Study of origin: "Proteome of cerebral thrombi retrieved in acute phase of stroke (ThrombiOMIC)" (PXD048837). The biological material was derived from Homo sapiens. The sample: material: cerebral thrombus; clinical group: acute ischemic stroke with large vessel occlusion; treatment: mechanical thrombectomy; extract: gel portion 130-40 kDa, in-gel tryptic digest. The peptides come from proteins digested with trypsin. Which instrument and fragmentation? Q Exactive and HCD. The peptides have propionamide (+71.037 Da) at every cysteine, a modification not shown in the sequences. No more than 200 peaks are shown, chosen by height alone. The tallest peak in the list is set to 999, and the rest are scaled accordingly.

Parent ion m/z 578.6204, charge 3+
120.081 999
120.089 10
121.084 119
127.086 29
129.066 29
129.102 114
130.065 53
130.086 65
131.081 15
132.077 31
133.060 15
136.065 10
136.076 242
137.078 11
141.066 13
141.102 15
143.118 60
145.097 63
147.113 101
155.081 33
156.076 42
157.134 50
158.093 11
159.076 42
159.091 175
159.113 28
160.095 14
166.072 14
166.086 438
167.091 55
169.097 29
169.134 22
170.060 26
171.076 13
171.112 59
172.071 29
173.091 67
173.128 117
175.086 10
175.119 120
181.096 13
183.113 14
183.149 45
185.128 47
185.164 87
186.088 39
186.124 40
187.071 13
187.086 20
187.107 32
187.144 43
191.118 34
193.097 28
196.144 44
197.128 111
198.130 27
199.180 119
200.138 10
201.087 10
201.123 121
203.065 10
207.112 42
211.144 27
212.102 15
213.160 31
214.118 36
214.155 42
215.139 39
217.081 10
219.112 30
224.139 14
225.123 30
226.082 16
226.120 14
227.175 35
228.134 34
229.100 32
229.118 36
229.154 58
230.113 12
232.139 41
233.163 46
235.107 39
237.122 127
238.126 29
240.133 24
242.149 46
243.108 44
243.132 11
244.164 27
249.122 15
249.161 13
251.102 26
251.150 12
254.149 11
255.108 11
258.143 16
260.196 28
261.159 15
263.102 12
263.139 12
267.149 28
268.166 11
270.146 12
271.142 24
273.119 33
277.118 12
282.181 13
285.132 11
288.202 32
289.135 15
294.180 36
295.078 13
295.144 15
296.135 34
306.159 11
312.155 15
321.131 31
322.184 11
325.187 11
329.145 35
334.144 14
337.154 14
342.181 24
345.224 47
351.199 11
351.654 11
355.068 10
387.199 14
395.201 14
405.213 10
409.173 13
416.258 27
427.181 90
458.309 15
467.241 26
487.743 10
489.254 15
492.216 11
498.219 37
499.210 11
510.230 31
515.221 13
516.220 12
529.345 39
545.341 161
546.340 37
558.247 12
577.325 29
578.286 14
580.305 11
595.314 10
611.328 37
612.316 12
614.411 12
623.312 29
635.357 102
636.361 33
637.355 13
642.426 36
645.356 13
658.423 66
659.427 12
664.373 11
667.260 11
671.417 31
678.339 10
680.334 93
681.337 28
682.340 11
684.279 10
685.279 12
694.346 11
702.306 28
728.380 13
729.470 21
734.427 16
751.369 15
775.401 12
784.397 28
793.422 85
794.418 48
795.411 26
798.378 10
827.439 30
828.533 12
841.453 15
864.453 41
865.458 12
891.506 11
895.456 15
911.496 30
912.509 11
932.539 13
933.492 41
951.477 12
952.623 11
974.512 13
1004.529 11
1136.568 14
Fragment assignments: none
Suggested sequence: no reliable match
Measured neutral mass: 1732.839 Da